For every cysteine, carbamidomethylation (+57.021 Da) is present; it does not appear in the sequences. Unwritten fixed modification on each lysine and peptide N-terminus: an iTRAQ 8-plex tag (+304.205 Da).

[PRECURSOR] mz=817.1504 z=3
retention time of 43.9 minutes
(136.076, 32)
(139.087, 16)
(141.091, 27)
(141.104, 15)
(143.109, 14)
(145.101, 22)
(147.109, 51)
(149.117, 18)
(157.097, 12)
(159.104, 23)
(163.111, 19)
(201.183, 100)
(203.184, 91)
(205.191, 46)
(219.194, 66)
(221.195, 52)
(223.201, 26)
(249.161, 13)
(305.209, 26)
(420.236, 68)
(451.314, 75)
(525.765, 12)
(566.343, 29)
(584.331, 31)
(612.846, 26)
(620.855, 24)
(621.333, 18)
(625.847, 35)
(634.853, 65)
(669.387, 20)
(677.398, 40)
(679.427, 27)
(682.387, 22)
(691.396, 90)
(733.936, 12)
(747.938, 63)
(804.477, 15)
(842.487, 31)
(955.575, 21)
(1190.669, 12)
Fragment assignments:
451.314	y1 +K
566.343	y2 +D
679.427	y3 +L
842.487	y4 +Y
955.575	y5 +I
420.236	b1 +D
584.331	b5++
634.853	b6++ +T
691.396	b7++ +L
747.938	b8++ +I
804.477	b9++ +I
625.847	b6-H2O++
682.387	b7-H2O++
136.076	Imm-Y
305.209	cleaved tag
Peptide: DSNKNTLIIYLDK (99%)
Chemical formula: C89[13C]21H185N26[15N]3O32
Calculated mass: 2448.4356 Da
Precursor error: -2.5 ppm
Explained intensity: 45%
Backbone bonds with an ion: 9 of 12
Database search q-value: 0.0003
Observed mass: 2448.429 Da
Residues the ladder does not order: S2-N5

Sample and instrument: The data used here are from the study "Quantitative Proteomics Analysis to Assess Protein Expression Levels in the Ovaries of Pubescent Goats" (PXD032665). This sample is of Capra hircus origin. Digestion enzyme: trypsin. Mass spectrometer used: Q Exactive HF.